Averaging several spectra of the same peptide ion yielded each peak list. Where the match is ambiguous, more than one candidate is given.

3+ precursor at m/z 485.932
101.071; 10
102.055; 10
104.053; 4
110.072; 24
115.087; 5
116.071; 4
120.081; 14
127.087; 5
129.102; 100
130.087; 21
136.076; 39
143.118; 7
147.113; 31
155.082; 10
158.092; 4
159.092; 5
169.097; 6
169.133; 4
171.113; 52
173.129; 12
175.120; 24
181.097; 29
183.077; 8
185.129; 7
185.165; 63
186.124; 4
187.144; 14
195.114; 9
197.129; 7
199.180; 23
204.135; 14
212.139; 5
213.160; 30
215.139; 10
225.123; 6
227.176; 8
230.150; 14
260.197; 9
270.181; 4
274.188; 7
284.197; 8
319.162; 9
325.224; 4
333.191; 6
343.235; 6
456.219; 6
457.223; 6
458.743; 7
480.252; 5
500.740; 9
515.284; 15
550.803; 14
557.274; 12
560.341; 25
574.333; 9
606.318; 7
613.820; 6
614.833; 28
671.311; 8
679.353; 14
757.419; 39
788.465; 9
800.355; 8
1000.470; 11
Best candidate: TKLLSLENTHN[+0.9840]GK (almost certain)
PTMs: deamidation on N11; Chemical formula: C62H106N18O22; Calculated monoisotopic mass: 1454.7729 Da; Share of listed intensity explained: 34%; Source protein: Low specificity L-threonine aldolase (ltaE, P75823); Residues whose order the peaks leave open: T1-K2
Identified fragments: y1 (147.113) | y2 (204.135) | y3 (319.162) | y4 (456.219) | y5 (557.274) | y6 (671.311) | y7 (800.355) | y8^2+ (457.223) | y9 (1000.470) | y9^2+ (500.740) | y11^2+ (613.820) | b2 (230.150) | b3 (343.235) | y1-18 (129.102) | y1-17 (130.087) | y2-18 (186.124) | b2-18 (212.139) | b3-18 (325.224) | precursor-17^3+ (480.252) | immonium E (102.055) | immonium H (110.072)

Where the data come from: The sample originates from Escherichia coli. Fragmentation type: HCD.